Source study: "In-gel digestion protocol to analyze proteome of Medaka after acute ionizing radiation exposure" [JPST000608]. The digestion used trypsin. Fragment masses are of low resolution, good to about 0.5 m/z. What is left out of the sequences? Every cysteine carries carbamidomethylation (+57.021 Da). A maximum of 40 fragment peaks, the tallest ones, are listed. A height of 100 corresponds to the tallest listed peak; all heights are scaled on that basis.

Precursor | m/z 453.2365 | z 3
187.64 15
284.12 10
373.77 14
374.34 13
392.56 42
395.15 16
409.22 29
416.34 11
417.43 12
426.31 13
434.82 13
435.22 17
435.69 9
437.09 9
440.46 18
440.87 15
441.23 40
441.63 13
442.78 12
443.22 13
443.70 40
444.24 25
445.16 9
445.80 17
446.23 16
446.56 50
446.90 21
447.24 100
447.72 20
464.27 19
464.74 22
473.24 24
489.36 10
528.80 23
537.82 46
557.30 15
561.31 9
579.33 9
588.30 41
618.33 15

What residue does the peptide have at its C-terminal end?
K, that is, lysine.

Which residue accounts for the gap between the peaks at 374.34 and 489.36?
Observed difference: 115.02. Matching residue: aspartate (D). Residue mass: 115.03.

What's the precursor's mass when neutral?
Subtract 1.00728 from the m/z and multiply the result by 3: 1356.688 Da.

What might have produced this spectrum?
[-17.0265]-QATEQAKEDVKK
Confidence: 99%

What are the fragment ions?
[(284.12, "b3"), (373.77, "y6²⁺"), (374.34, "y3"), (392.56, "y10³⁺"), (395.15, "b4-H2O"), (409.22, "y7²⁺"), (435.22, "b8²⁺"), (447.24, "parent-H2O³⁺"), (473.24, "y8²⁺"), (489.36, "y4"), (537.82, "y9²⁺"), (588.30, "y10²⁺"), (618.33, "y5")]

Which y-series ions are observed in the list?
y3, y4, y5, y6, y7, y8, y9 and y10.

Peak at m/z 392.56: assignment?
The ion at m/z 392.56 is y10³⁺, corresponding to the last 10 residues (TEQAKEDVKK), charge 3+.